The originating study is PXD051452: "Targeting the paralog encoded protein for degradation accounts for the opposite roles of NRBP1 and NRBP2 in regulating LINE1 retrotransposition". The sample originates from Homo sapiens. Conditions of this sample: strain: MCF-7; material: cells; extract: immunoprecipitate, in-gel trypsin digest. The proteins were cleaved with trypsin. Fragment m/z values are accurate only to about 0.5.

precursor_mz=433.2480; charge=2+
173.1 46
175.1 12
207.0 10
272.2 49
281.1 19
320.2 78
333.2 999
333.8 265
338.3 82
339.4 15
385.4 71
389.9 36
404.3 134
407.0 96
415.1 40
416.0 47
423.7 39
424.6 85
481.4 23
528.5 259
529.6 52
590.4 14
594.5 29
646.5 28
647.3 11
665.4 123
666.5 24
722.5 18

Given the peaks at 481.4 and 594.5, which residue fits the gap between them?
The step is 113.1; leucine or isoleucine (L/I) has residue mass 113.1 and matches it.

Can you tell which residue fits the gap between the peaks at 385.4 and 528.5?
gap=143.1; residue=glutamate (E) with methylation; residue mass=143.1

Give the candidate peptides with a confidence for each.
* SIHE(me)IPR 90%

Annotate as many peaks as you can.
mz,ion
272.2,y2+
320.2,b3-H2O+
333.2,y5++
338.3,b3+
385.4,y3+
389.9,y6++
424.6,parent-H2O++
481.4,b4+
528.5,y4+
529.6,y4+ isotope
594.5,b5+
665.4,y5+
666.5,y5+ isotope

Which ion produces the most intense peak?
Ion: y5++. m/z: 333.2. Corresponds to the last 5 residues (HEIPR), charge 2+.

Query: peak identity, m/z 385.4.
Ion: y3+. m/z: 385.4. Corresponds to the last 3 residues (IPR), charge 1+.